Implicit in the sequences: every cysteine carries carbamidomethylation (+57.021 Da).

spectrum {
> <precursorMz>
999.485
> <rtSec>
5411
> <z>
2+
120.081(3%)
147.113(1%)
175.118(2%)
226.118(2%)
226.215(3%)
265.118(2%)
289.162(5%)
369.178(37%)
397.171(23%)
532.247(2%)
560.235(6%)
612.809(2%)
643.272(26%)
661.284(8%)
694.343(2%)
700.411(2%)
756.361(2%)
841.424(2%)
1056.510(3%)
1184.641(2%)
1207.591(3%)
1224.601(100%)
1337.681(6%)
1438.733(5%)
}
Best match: [Gln->pyro-Glu]-QGDIYTIPAGSAFYLENR
Chance of being right: 99%
Monoisotopic mass: 1996.9531 Da; Explained intensity: 95%; Cleavages seen: 9 of 17; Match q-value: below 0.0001; Protein: Cupin type-1 domain-containing protein (LOC101260540, A0A3Q7H3C7); Protein positions: 123-140; Organism: Solanum lycopersicum; Precursor neutral mass: 1996.955 Da
Peak identities:
m/z 120.081: imm F
m/z 175.118: y1
m/z 226.118: PAG internal
m/z 265.118: YT internal
m/z 289.162: y2
m/z 369.178: a4
m/z 397.171: b4
m/z 560.235: b5
m/z 612.809: y11^2+
m/z 643.272: b6-18
m/z 661.284: b6
m/z 694.343: y5
m/z 756.361: b7-18
m/z 841.424: y6
m/z 1056.510: y9
m/z 1224.601: y11
m/z 1337.681: y12
m/z 1438.733: y13

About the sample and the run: Species sampled: Solanum lycopersicum. Digestion of the proteins employed trypsin. Data acquired on Q Exactive.